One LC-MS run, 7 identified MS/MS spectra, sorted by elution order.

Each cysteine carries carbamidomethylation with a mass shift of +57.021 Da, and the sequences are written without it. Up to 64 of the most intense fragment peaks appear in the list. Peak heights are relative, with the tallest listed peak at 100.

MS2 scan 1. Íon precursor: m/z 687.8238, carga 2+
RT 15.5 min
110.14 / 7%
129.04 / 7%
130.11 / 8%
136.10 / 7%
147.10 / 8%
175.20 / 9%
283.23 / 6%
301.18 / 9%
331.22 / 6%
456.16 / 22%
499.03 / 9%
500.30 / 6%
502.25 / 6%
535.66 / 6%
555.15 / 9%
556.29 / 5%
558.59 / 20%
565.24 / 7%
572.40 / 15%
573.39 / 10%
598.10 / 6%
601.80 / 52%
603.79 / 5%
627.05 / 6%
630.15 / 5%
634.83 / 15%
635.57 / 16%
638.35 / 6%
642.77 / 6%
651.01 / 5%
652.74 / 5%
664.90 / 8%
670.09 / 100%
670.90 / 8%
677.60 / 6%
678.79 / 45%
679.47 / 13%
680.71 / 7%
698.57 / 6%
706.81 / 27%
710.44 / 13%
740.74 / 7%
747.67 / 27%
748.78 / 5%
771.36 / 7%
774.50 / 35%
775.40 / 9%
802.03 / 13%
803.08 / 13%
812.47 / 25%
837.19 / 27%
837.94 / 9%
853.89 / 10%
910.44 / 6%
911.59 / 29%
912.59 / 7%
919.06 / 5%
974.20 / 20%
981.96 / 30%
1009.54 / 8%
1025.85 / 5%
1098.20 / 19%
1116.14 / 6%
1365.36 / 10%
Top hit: EGNYHSDAGIGVR (99%)
Chemical formula: C57H87N19O21; Intensity explained: 24%; Backbone bonds with an ion: 6 of 12; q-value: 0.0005; Neutral mass: 1373.633 Da
Interpreted peaks:
110.14 / 7% [H immonium]
129.04 / 7% [n/a]
130.11 / 8% [n/a]
136.10 / 7% [Y immonium]
147.10 / 8% [n/a]
175.20 / 9% [y(1)]
283.23 / 6% [b(3)-H2O]
301.18 / 9% [b(3)]
331.22 / 6% [y(3)]
456.16 / 22% [y(9)^2]
499.03 / 9% [n/a]
500.30 / 6% [n/a]
502.25 / 6% [n/a]
535.66 / 6% [n/a]
555.15 / 9% [n/a]
556.29 / 5% [n/a]
558.59 / 20% [n/a]
565.24 / 7% [n/a]
572.40 / 15% [y(6)]
573.39 / 10% [n/a]
598.10 / 6% [n/a]
601.80 / 52% [n/a]
603.79 / 5% [n/a]
627.05 / 6% [n/a]
630.15 / 5% [n/a]
634.83 / 15% [n/a]
635.57 / 16% [n/a]
638.35 / 6% [n/a]
642.77 / 6% [n/a]
651.01 / 5% [n/a]
652.74 / 5% [n/a]
664.90 / 8% [n/a]
670.09 / 100% [n/a]
670.90 / 8% [n/a]
677.60 / 6% [n/a]
678.79 / 45% [p-H2O^2]
679.47 / 13% [n/a]
680.71 / 7% [n/a]
698.57 / 6% [n/a]
706.81 / 27% [n/a]
710.44 / 13% [n/a]
740.74 / 7% [n/a]
747.67 / 27% [n/a]
748.78 / 5% [n/a]
771.36 / 7% [n/a]
774.50 / 35% [y(8)]
775.40 / 9% [y(8) 13C]
802.03 / 13% [n/a]
803.08 / 13% [n/a]
812.47 / 25% [n/a]
837.19 / 27% [n/a]
837.94 / 9% [n/a]
853.89 / 10% [n/a]
910.44 / 6% [n/a]
911.59 / 29% [y(9)]
912.59 / 7% [y(9) 13C]
919.06 / 5% [n/a]
974.20 / 20% [n/a]
981.96 / 30% [n/a]
1009.54 / 8% [n/a]
1025.85 / 5% [n/a]
1098.20 / 19% [n/a]
1116.14 / 6% [n/a]
1365.36 / 10% [n/a]

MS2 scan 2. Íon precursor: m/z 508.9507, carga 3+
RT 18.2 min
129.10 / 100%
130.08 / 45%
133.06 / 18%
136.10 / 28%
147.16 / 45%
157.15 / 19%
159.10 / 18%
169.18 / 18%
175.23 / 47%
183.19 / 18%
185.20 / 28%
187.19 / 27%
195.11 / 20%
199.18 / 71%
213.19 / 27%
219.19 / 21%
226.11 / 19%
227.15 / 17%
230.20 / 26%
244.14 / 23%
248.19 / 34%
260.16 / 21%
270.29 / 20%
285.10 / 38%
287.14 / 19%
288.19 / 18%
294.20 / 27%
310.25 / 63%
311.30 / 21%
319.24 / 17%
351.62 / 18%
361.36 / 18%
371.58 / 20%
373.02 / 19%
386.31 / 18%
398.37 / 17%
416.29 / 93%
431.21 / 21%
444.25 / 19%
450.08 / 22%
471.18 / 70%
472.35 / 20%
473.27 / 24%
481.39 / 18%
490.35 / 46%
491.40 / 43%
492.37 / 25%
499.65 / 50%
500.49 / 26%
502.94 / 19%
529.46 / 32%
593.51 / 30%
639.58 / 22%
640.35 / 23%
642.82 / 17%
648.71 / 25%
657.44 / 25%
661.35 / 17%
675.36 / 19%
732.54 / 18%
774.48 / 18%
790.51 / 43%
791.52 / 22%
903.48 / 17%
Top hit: NPQTGKEIQIPATK (99%)
Chemical formula: C66H113N19O22; Intensity explained: 28%; Backbone bonds with an ion: 8 of 13; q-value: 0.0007; Neutral mass: 1523.830 Da
Interpreted peaks:
129.10 / 100% [y(1)-H2O]
130.08 / 45% [n/a]
133.06 / 18% [n/a]
136.10 / 28% [n/a]
147.16 / 45% [y(1)]
157.15 / 19% [n/a]
159.10 / 18% [n/a]
169.18 / 18% [n/a]
175.23 / 47% [n/a]
183.19 / 18% [n/a]
185.20 / 28% [n/a]
187.19 / 27% [n/a]
195.11 / 20% [b(2)-NH3]
199.18 / 71% [n/a]
213.19 / 27% [n/a]
219.19 / 21% [n/a]
226.11 / 19% [n/a]
227.15 / 17% [n/a]
230.20 / 26% [y(2)-H2O]
244.14 / 23% [n/a]
248.19 / 34% [y(2)]
260.16 / 21% [n/a]
270.29 / 20% [n/a]
285.10 / 38% [n/a]
287.14 / 19% [n/a]
288.19 / 18% [n/a]
294.20 / 27% [n/a]
310.25 / 63% [n/a]
311.30 / 21% [n/a]
319.24 / 17% [y(3)]
351.62 / 18% [n/a]
361.36 / 18% [n/a]
371.58 / 20% [n/a]
373.02 / 19% [n/a]
386.31 / 18% [n/a]
398.37 / 17% [n/a]
416.29 / 93% [y(4)]
431.21 / 21% [n/a]
444.25 / 19% [n/a]
450.08 / 22% [n/a]
471.18 / 70% [y(13)^3]
472.35 / 20% [n/a]
473.27 / 24% [n/a]
481.39 / 18% [n/a]
490.35 / 46% [n/a]
491.40 / 43% [n/a]
492.37 / 25% [n/a]
499.65 / 50% [n/a]
500.49 / 26% [n/a]
502.94 / 19% [n/a]
529.46 / 32% [y(5)]
593.51 / 30% [y(11)^2]
639.58 / 22% [b(12)^2]
640.35 / 23% [n/a]
642.82 / 17% [n/a]
648.71 / 25% [n/a]
657.44 / 25% [y(6)]
661.35 / 17% [n/a]
675.36 / 19% [n/a]
732.54 / 18% [n/a]
774.48 / 18% [n/a]
790.51 / 43% [n/a]
791.52 / 22% [n/a]
903.48 / 17% [n/a]

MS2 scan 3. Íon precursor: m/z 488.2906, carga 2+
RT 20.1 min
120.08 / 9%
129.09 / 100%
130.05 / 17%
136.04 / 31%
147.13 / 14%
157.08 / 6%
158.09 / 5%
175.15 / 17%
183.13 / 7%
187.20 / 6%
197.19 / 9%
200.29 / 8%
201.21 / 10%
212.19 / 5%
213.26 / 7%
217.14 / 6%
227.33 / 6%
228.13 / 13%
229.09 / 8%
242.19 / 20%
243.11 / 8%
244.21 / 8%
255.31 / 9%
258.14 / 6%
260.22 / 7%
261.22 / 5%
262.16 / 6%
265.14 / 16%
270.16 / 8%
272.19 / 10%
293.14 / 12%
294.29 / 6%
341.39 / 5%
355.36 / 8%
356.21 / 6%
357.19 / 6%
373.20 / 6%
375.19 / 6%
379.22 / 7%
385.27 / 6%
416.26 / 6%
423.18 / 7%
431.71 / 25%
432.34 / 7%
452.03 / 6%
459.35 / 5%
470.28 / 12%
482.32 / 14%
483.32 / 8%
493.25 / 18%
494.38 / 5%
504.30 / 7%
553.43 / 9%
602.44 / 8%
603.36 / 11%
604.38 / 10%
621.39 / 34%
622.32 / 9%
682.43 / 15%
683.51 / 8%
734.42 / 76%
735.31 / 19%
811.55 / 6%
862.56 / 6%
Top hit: LKIQNFGR (99%)
Chemical formula: C44H74N14O11; Intensity explained: 34%; Backbone bonds with an ion: 6 of 7; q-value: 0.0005; Neutral mass: 974.567 Da
Interpreted peaks:
120.08 / 9% [F immonium]
129.09 / 100% [n/a]
130.05 / 17% [n/a]
136.04 / 31% [n/a]
147.13 / 14% [n/a]
157.08 / 6% [y(1)-H2O]
158.09 / 5% [n/a]
175.15 / 17% [y(1)]
183.13 / 7% [n/a]
187.20 / 6% [n/a]
197.19 / 9% [n/a]
200.29 / 8% [n/a]
201.21 / 10% [n/a]
212.19 / 5% [n/a]
213.26 / 7% [n/a]
217.14 / 6% [n/a]
227.33 / 6% [n/a]
228.13 / 13% [n/a]
229.09 / 8% [n/a]
242.19 / 20% [b(2)]
243.11 / 8% [n/a]
244.21 / 8% [n/a]
255.31 / 9% [n/a]
258.14 / 6% [n/a]
260.22 / 7% [n/a]
261.22 / 5% [n/a]
262.16 / 6% [n/a]
265.14 / 16% [n/a]
270.16 / 8% [n/a]
272.19 / 10% [n/a]
293.14 / 12% [n/a]
294.29 / 6% [n/a]
341.39 / 5% [n/a]
355.36 / 8% [b(3)]
356.21 / 6% [n/a]
357.19 / 6% [n/a]
373.20 / 6% [n/a]
375.19 / 6% [n/a]
379.22 / 7% [y(3)]
385.27 / 6% [n/a]
416.26 / 6% [n/a]
423.18 / 7% [n/a]
431.71 / 25% [y(7)^2]
432.34 / 7% [n/a]
452.03 / 6% [n/a]
459.35 / 5% [n/a]
470.28 / 12% [n/a]
482.32 / 14% [n/a]
483.32 / 8% [n/a]
493.25 / 18% [y(4)]
494.38 / 5% [y(4) 13C]
504.30 / 7% [n/a]
553.43 / 9% [n/a]
602.44 / 8% [n/a]
603.36 / 11% [y(5)-H2O]
604.38 / 10% [n/a]
621.39 / 34% [y(5)]
622.32 / 9% [y(5) 13C]
682.43 / 15% [n/a]
683.51 / 8% [n/a]
734.42 / 76% [y(6)]
735.31 / 19% [y(6) 13C]
811.55 / 6% [n/a]
862.56 / 6% [y(7)]

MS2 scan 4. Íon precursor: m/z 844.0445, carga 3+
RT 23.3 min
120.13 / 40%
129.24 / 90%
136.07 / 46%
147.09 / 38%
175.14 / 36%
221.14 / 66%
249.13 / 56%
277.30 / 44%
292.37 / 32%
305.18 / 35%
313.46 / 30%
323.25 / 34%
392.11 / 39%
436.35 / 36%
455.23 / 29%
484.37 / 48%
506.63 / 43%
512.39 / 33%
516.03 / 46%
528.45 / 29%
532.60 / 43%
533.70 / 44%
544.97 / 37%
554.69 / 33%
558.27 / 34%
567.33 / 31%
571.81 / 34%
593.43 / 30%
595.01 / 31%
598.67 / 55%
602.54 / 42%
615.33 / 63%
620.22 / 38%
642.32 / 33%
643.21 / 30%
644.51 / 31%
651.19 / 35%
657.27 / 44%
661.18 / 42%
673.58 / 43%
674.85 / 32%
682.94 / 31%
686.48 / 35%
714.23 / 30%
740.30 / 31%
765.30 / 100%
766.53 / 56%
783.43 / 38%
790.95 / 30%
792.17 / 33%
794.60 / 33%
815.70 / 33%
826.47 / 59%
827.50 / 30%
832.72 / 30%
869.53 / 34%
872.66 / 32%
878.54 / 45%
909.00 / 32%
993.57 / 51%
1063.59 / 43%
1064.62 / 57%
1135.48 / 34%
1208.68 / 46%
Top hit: TFATM[Oxidation]DHNVSTTSQDINASGSMAK (90%)
Chemical formula: C102H164N30O41S2; Intensity explained: 18%; Backbone bonds with an ion: 7 of 23; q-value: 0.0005; Neutral mass: 2529.112 Da
Interpreted peaks:
120.13 / 40% [F immonium]
129.24 / 90% [n/a]
136.07 / 46% [n/a]
147.09 / 38% [y(1)]
175.14 / 36% [n/a]
221.14 / 66% [a(2)]
249.13 / 56% [b(2)]
277.30 / 44% [n/a]
292.37 / 32% [n/a]
305.18 / 35% [n/a]
313.46 / 30% [n/a]
323.25 / 34% [n/a]
392.11 / 39% [n/a]
436.35 / 36% [y(4)]
455.23 / 29% [n/a]
484.37 / 48% [n/a]
506.63 / 43% [n/a]
512.39 / 33% [n/a]
516.03 / 46% [n/a]
528.45 / 29% [n/a]
532.60 / 43% [n/a]
533.70 / 44% [n/a]
544.97 / 37% [n/a]
554.69 / 33% [n/a]
558.27 / 34% [n/a]
567.33 / 31% [n/a]
571.81 / 34% [n/a]
593.43 / 30% [n/a]
595.01 / 31% [n/a]
598.67 / 55% [n/a]
602.54 / 42% [n/a]
615.33 / 63% [n/a]
620.22 / 38% [n/a]
642.32 / 33% [n/a]
643.21 / 30% [n/a]
644.51 / 31% [n/a]
651.19 / 35% [n/a]
657.27 / 44% [n/a]
661.18 / 42% [n/a]
673.58 / 43% [n/a]
674.85 / 32% [n/a]
682.94 / 31% [n/a]
686.48 / 35% [n/a]
714.23 / 30% [n/a]
740.30 / 31% [n/a]
765.30 / 100% [y(8)]
766.53 / 56% [n/a]
783.43 / 38% [n/a]
790.95 / 30% [n/a]
792.17 / 33% [n/a]
794.60 / 33% [n/a]
815.70 / 33% [n/a]
826.47 / 59% [n/a]
827.50 / 30% [n/a]
832.72 / 30% [n/a]
869.53 / 34% [n/a]
872.66 / 32% [n/a]
878.54 / 45% [y(9)]
909.00 / 32% [n/a]
993.57 / 51% [y(10)]
1063.59 / 43% [n/a]
1064.62 / 57% [n/a]
1135.48 / 34% [n/a]
1208.68 / 46% [y(12)]

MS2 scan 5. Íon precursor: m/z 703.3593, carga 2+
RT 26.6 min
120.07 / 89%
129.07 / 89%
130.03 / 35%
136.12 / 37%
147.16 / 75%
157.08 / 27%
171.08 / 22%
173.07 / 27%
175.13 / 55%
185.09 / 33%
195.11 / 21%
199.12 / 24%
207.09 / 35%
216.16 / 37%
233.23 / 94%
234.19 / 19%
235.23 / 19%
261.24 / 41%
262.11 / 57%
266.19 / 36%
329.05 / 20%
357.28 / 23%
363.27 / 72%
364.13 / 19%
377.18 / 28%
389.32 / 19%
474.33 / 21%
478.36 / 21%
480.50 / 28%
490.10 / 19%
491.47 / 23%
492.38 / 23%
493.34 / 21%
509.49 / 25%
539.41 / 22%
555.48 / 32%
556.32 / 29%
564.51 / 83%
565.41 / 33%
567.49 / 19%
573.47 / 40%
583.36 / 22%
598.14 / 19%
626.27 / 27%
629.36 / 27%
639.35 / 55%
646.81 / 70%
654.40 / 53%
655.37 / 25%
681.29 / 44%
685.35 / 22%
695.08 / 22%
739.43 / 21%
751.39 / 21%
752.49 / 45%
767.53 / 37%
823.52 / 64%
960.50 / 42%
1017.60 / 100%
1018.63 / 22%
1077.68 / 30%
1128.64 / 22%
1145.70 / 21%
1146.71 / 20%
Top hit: IFQGHAIFETDK (99%)
Chemical formula: C65H96N16O19; Intensity explained: 50%; Backbone bonds with an ion: 10 of 11; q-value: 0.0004; Neutral mass: 1404.704 Da
Interpreted peaks:
120.07 / 89% [F immonium]
129.07 / 89% [n/a]
130.03 / 35% [n/a]
136.12 / 37% [n/a]
147.16 / 75% [y(1)]
157.08 / 27% [n/a]
171.08 / 22% [n/a]
173.07 / 27% [n/a]
175.13 / 55% [n/a]
185.09 / 33% [n/a]
195.11 / 21% [n/a]
199.12 / 24% [n/a]
207.09 / 35% [n/a]
216.16 / 37% [n/a]
233.23 / 94% [a(2)]
234.19 / 19% [n/a]
235.23 / 19% [n/a]
261.24 / 41% [b(2)]
262.11 / 57% [y(2)]
266.19 / 36% [n/a]
329.05 / 20% [n/a]
357.28 / 23% [n/a]
363.27 / 72% [y(3)]
364.13 / 19% [y(3) 13C]
377.18 / 28% [n/a]
389.32 / 19% [b(3)]
474.33 / 21% [y(4)-H2O]
478.36 / 21% [n/a]
480.50 / 28% [n/a]
490.10 / 19% [n/a]
491.47 / 23% [n/a]
492.38 / 23% [n/a]
493.34 / 21% [n/a]
509.49 / 25% [y(9)^2]
539.41 / 22% [n/a]
555.48 / 32% [n/a]
556.32 / 29% [n/a]
564.51 / 83% [n/a]
565.41 / 33% [n/a]
567.49 / 19% [n/a]
573.47 / 40% [y(10)^2]
583.36 / 22% [b(5)]
598.14 / 19% [n/a]
626.27 / 27% [n/a]
629.36 / 27% [n/a]
639.35 / 55% [y(5)]
646.81 / 70% [y(11)^2]
654.40 / 53% [b(6)]
655.37 / 25% [b(6) 13C]
681.29 / 44% [n/a]
685.35 / 22% [n/a]
695.08 / 22% [n/a]
739.43 / 21% [n/a]
751.39 / 21% [n/a]
752.49 / 45% [y(6)]
767.53 / 37% [b(7)]
823.52 / 64% [y(7)]
960.50 / 42% [y(8)]
1017.60 / 100% [y(9)]
1018.63 / 22% [y(9) 13C]
1077.68 / 30% [n/a]
1128.64 / 22% [y(10)-NH3]
1145.70 / 21% [y(10)]
1146.71 / 20% [y(10) 13C]

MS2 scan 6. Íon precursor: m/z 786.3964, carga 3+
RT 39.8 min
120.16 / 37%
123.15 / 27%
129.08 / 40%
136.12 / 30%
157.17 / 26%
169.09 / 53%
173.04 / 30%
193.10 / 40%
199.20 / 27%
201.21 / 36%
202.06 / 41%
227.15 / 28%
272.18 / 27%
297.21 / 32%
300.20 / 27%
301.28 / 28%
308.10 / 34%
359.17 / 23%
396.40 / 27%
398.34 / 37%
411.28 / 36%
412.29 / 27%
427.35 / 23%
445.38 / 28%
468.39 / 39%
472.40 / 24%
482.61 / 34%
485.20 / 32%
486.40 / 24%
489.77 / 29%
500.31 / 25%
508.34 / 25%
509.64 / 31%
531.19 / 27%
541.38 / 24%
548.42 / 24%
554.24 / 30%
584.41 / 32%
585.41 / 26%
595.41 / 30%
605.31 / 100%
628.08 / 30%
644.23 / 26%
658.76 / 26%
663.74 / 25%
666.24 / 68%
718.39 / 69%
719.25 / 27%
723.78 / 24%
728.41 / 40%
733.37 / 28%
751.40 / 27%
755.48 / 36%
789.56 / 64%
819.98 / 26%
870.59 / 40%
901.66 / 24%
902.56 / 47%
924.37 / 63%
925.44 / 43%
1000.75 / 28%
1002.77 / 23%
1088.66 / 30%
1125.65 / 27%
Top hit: KGDVLADGPSTDLGELALGQNMR (99%)
Chemical formula: C98H165N29O36S; Intensity explained: 25%; Backbone bonds with an ion: 10 of 22; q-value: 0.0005; Neutral mass: 2356.167 Da
Interpreted peaks:
120.16 / 37% [n/a]
123.15 / 27% [n/a]
129.08 / 40% [n/a]
136.12 / 30% [n/a]
157.17 / 26% [y(1)-H2O]
169.09 / 53% [n/a]
173.04 / 30% [n/a]
193.10 / 40% [n/a]
199.20 / 27% [n/a]
201.21 / 36% [n/a]
202.06 / 41% [n/a]
227.15 / 28% [n/a]
272.18 / 27% [n/a]
297.21 / 32% [n/a]
300.20 / 27% [n/a]
301.28 / 28% [b(3)]
308.10 / 34% [n/a]
359.17 / 23% [n/a]
396.40 / 27% [n/a]
398.34 / 37% [n/a]
411.28 / 36% [n/a]
412.29 / 27% [n/a]
427.35 / 23% [b(9)^2]
445.38 / 28% [n/a]
468.39 / 39% [n/a]
472.40 / 24% [n/a]
482.61 / 34% [n/a]
485.20 / 32% [n/a]
486.40 / 24% [n/a]
489.77 / 29% [n/a]
500.31 / 25% [n/a]
508.34 / 25% [n/a]
509.64 / 31% [n/a]
531.19 / 27% [n/a]
541.38 / 24% [n/a]
548.42 / 24% [y(4)]
554.24 / 30% [n/a]
584.41 / 32% [b(6)]
585.41 / 26% [n/a]
595.41 / 30% [n/a]
605.31 / 100% [y(5)]
628.08 / 30% [n/a]
644.23 / 26% [n/a]
658.76 / 26% [y(12)^2]
663.74 / 25% [n/a]
666.24 / 68% [n/a]
718.39 / 69% [y(6)]
719.25 / 27% [y(6) 13C]
723.78 / 24% [n/a]
728.41 / 40% [b(15)^2]
733.37 / 28% [n/a]
751.40 / 27% [n/a]
755.48 / 36% [n/a]
789.56 / 64% [y(7)]
819.98 / 26% [n/a]
870.59 / 40% [n/a]
901.66 / 24% [n/a]
902.56 / 47% [y(8)]
924.37 / 63% [n/a]
925.44 / 43% [n/a]
1000.75 / 28% [n/a]
1002.77 / 23% [n/a]
1088.66 / 30% [y(10)]
1125.65 / 27% [n/a]

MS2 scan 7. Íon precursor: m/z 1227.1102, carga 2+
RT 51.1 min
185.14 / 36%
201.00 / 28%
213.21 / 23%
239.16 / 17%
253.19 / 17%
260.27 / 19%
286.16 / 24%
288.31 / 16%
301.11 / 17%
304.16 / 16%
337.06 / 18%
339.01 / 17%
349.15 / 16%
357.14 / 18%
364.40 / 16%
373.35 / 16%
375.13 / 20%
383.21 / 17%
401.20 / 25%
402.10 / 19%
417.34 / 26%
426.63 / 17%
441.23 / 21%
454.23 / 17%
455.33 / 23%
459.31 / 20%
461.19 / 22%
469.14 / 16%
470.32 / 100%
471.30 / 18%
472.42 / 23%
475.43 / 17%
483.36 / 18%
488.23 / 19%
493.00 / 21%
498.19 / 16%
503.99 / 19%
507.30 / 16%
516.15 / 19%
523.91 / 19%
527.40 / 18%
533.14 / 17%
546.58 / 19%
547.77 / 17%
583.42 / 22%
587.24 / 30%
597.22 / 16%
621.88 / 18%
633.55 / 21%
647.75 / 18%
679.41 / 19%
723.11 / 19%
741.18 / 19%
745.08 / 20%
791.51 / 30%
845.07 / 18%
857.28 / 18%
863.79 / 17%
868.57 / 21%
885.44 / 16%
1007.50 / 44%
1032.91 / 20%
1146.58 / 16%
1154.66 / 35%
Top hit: VISDTAEYGSYLFSESAYPILK (90%)
Chemical formula: C114H169N23O37; Intensity explained: 31%; Backbone bonds with an ion: 10 of 21; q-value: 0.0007; Neutral mass: 2452.206 Da
Interpreted peaks:
185.14 / 36% [a(2)]
201.00 / 28% [n/a]
213.21 / 23% [b(2)]
239.16 / 17% [n/a]
253.19 / 17% [n/a]
260.27 / 19% [y(2)]
286.16 / 24% [n/a]
288.31 / 16% [n/a]
301.11 / 17% [n/a]
304.16 / 16% [n/a]
337.06 / 18% [n/a]
339.01 / 17% [n/a]
349.15 / 16% [n/a]
357.14 / 18% [n/a]
364.40 / 16% [n/a]
373.35 / 16% [y(3)]
375.13 / 20% [n/a]
383.21 / 17% [n/a]
401.20 / 25% [n/a]
402.10 / 19% [n/a]
417.34 / 26% [n/a]
426.63 / 17% [n/a]
441.23 / 21% [n/a]
454.23 / 17% [n/a]
455.33 / 23% [n/a]
459.31 / 20% [n/a]
461.19 / 22% [n/a]
469.14 / 16% [n/a]
470.32 / 100% [y(4)]
471.30 / 18% [y(4) 13C]
472.42 / 23% [n/a]
475.43 / 17% [n/a]
483.36 / 18% [n/a]
488.23 / 19% [a(5)]
493.00 / 21% [n/a]
498.19 / 16% [b(5)-H2O]
503.99 / 19% [n/a]
507.30 / 16% [n/a]
516.15 / 19% [b(5)]
523.91 / 19% [n/a]
527.40 / 18% [n/a]
533.14 / 17% [n/a]
546.58 / 19% [n/a]
547.77 / 17% [n/a]
583.42 / 22% [n/a]
587.24 / 30% [b(6)]
597.22 / 16% [n/a]
621.88 / 18% [n/a]
633.55 / 21% [y(5)]
647.75 / 18% [n/a]
679.41 / 19% [n/a]
723.11 / 19% [n/a]
741.18 / 19% [n/a]
745.08 / 20% [n/a]
791.51 / 30% [y(7)]
845.07 / 18% [n/a]
857.28 / 18% [n/a]
863.79 / 17% [n/a]
868.57 / 21% [n/a]
885.44 / 16% [n/a]
1007.50 / 44% [y(9)]
1032.91 / 20% [n/a]
1146.58 / 16% [n/a]
1154.66 / 35% [y(10)]

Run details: The sample originates from Buchnera aphidicola str. APS (Acyrthosiphon pisum). The sample: strain: APS (symbiont of Acyrthosiphon pisum); material: Buchnera cells isolated from pea aphids; host: Acyrthosiphon pisum line LSR1, 4th instar. Digestion enzyme: trypsin. Data acquired on Orbitrap Fusion. Fragment m/z values are accurate only to about 0.5.